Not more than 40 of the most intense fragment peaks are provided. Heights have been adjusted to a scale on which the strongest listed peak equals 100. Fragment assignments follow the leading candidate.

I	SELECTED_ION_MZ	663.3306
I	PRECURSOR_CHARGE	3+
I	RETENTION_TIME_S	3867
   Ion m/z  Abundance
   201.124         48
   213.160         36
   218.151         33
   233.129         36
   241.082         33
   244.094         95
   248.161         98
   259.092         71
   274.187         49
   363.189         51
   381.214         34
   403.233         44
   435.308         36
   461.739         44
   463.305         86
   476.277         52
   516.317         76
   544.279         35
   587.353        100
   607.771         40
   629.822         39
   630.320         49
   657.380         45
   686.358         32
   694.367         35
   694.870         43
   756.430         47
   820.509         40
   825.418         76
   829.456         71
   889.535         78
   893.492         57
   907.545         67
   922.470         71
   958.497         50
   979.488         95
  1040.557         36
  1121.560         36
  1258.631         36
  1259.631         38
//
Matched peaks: y2 = 218.151; y3 = 381.214; y4 = 544.279; y6 = 756.430; y7 = 893.492; y8 = 1040.557; y10 = 1258.631; y10 2+ = 629.822; y11 2+ = 686.358; y2-NH3 = 201.124; b10-H2O 2+ = 607.771; y10 2+ isotope = 630.320; y10 isotope = 1259.631
Proposed peptide: QMEEVISMFHVLYYAK
Confidence in the match: 0.99
Elemental formula: C92H138N20O25S2
Theoretical neutral mass: 1986.9583 Da
Mass error: +5.8 ppm
Share of listed intensity explained: 25%
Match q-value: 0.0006
Organism: Galleria mellonella
Observed mass: 1986.970 Da
Residues whose order the peaks leave open: Q1-V5, S7-M8, V11-L12, A15-K16
Looks chimeric with: LVIHPLFSVGPYWLDTK, charge 3, m/z 662.37; its peaks: b2 = 213.160; y2 = 248.161; y3 = 363.189; b4 = 463.305; y4 = 476.277; b7 = 820.509; y6 = 825.418; b8 = 907.545; y7 = 922.470; y8 = 979.488

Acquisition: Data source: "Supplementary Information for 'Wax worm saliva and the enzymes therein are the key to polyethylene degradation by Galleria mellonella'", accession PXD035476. Species sampled: Galleria mellonella. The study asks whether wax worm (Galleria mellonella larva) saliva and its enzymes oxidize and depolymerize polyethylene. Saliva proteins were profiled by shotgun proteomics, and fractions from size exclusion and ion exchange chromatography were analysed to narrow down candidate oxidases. Sample conditions: material: saliva; time: larva; medium: beeswax. Enzymatic digestion was performed using trypsin. Instrument = Q Exactive HF.